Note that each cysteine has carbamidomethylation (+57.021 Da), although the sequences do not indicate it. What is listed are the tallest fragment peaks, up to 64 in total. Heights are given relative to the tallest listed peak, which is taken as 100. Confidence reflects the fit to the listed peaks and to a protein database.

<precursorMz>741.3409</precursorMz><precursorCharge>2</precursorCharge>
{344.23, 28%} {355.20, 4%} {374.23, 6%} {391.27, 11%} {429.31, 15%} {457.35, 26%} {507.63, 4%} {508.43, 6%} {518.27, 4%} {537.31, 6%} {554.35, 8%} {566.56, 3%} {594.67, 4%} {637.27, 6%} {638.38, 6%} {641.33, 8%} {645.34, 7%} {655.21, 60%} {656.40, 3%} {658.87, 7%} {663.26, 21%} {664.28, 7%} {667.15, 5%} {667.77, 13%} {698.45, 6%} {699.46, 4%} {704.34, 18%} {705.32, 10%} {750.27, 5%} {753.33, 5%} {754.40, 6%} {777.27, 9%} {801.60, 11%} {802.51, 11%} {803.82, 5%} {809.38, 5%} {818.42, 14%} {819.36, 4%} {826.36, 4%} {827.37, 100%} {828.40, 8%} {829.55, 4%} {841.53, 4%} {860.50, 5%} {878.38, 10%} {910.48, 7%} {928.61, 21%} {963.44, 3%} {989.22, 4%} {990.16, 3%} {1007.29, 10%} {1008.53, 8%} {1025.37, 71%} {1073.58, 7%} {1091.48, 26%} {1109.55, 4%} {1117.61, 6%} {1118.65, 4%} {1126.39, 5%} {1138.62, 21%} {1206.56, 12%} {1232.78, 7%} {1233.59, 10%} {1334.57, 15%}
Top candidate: PVFLPSGETYDQE
Match confidence: 99%
PTMs: none
Molecular formula: C67H96N14O24
Precursor error: -3.3 ppm
Share of listed intensity explained: 63%
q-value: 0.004
Peak assignments: 344.23 b3; 374.23 y3-NH3; 391.27 y3; 429.31 a4; 457.35 b4; 554.35 b5 or y4; 637.27 y5-H2O; 641.33 b6; 655.21 y5; 656.40 y5 13C; 698.45 b7; 809.38 b8-H2O; 827.37 b8; 828.40 b8 13C; 841.53 y7; 928.61 b9 or y8; 1007.29 y9-H2O; 1025.37 y9; 1073.58 b10-H2O; 1091.48 b10; 1138.62 y10; 1206.56 b11; 1334.57 b12

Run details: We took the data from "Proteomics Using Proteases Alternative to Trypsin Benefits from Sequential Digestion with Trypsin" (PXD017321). organism=Schizosaccharomyces pombe OY26. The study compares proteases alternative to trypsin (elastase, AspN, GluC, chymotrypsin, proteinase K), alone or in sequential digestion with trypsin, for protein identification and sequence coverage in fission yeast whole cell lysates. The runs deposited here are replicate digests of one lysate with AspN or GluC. Digest: Glu-C. For these measurements the instrument was LTQ Orbitrap Elite and fragmentation was done by CID. Low-resolution MS/MS; allow 0.5 m/z on fragment masses.